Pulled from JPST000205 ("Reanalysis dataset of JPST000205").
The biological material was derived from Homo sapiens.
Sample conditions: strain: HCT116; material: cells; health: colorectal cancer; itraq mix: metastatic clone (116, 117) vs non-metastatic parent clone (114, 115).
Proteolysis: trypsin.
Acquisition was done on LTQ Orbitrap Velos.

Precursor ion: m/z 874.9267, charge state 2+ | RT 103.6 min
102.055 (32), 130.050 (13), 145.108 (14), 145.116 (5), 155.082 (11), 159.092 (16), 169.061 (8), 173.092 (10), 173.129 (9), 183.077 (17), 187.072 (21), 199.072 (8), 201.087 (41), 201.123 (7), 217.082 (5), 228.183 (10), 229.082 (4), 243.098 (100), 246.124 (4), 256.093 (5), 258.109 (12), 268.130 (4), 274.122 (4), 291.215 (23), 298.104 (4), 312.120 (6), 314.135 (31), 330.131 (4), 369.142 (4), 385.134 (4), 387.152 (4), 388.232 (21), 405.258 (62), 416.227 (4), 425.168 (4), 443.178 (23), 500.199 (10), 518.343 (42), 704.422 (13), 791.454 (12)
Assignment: [Acetyl]-AEAEGESLESWLNK[iTRAQ4plex], 99%
Molecular formula: C73[13C]3H117N18[15N]O28 | Calculated mass: 1747.8386 Da | Precursor mass error: +0.1 ppm | Explained intensity: 86% | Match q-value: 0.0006 | Protein: ADP-ribosylation factor-binding protein GGA3 (GGA3, Q9NZ52) | Organism: Homo sapiens | Precursor neutral mass: 1747.839 Da | Order taken from the database: A1-E2, E6-E9
Identified fragments: b2 243.098; y2 405.258; y3 518.343; int. EA 201.087; imm(E) 102.055; b3 314.135; y1 291.215; b4 443.178; int. EG 187.072; y2-NH3 388.232; int. EA-H2O 183.077; imm(W) 159.092; y4 704.422; y5 791.454; int. AEG 258.109; int. EA-CO 173.092; b5 500.199; int. SL-CO 173.129; int. EG-H2O 169.061; int. ES-H2O 199.072; int. SL 201.123; int. EAE-H2O 312.120; int. ES 217.082; b4-H2O 425.168; int. EAEG 387.152; int. EAE 330.131